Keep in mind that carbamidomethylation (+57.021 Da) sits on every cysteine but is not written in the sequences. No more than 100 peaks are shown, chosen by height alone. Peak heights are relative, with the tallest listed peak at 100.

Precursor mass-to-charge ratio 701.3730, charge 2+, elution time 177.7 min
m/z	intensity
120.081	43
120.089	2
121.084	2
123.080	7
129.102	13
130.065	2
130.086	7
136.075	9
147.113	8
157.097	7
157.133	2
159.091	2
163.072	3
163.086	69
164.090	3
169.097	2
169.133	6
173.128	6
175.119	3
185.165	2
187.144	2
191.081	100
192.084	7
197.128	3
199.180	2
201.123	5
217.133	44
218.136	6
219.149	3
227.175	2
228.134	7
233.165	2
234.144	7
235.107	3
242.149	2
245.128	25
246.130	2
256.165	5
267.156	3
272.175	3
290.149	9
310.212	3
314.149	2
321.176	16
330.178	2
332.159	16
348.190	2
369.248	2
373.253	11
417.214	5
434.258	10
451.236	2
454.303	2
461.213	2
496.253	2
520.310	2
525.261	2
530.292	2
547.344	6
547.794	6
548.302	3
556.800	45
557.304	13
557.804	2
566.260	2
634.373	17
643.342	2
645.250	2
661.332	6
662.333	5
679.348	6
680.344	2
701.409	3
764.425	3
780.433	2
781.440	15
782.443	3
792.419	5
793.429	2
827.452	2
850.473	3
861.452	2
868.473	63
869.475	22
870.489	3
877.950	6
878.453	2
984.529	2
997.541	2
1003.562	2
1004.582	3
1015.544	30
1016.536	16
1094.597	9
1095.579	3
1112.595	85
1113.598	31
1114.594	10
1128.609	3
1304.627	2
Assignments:
| m/z | ion |
|---|---|
| 147.113 | y1+ +K |
| 234.144 | y2+ +S |
| 321.176 | y3+ +S |
| 434.258 | y4+ +L |
| 547.344 | y5+ +L |
| 634.373 | y6+ +S |
| 781.440 | y7+ +F |
| 868.473 | y8+ +S |
| 1015.544 | y9+ +F |
| 1112.595 | y10+ +P |
| 556.800 | y10++ |
| 191.081 | b1+ +[+43.0058]-F |
| 290.149 | b2+ +V |
| 129.102 | y1-H2O+ |
| 130.086 | y1-NH3+ |
| 997.541 | y9-H2O+ |
| 547.794 | y10-H2O++ |
| 163.086 | a1+ |
| 169.133 | int(VP-CO) |
| 173.128 | int(SL-CO) |
| 197.128 | int(VP) |
| 199.180 | int(LL-CO) |
| 201.123 | int(SL) |
| 217.133 | int(PF-CO) |
| 227.175 | int(LL) |
| 235.107 | int(FS) |
| 245.128 | int(PF) |
| 314.149 | int(PFS-H2O) |
| 330.178 | int(FSL-H2O) |
| 332.159 | int(PFS) |
| 348.190 | int(FSL) |
| 566.260 | int(PFSFS) |
| 679.348 | int(PFSFSL) |
| 120.081 | F immonium |
| 121.084 | F immonium isotope |
| 164.090 | a1+ isotope |
| 192.084 | b1+ isotope |
| 218.136 | int(PF-CO) isotope |
| 246.130 | int(PF) isotope |
| 557.304 | y10++ isotope |
| 557.804 | y10++ 2nd isotope |
| 782.443 | y7+ isotope |
| 869.475 | y8+ isotope |
| 1113.598 | y10+ isotope |
| 1114.594 | y10+ 2nd isotope |
Proposed peptide: [+43.0058]-FVPFSFSLLSSK, probability 0.99
Chemical formula: C68H100N14O18
Calculated mass: 1400.7340 Da
Error: -1.8 ppm
Measured neutral mass: 1400.731 Da
Order not shown by the fragments: none

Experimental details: Organism(s): Homo sapiens. Recorded for this sample: run type: fraction series; strain: HEK293; material: cells; dose: 1 mg peptide; fraction: 04. Enzyme: trypsin. Fragmentation used: HCD.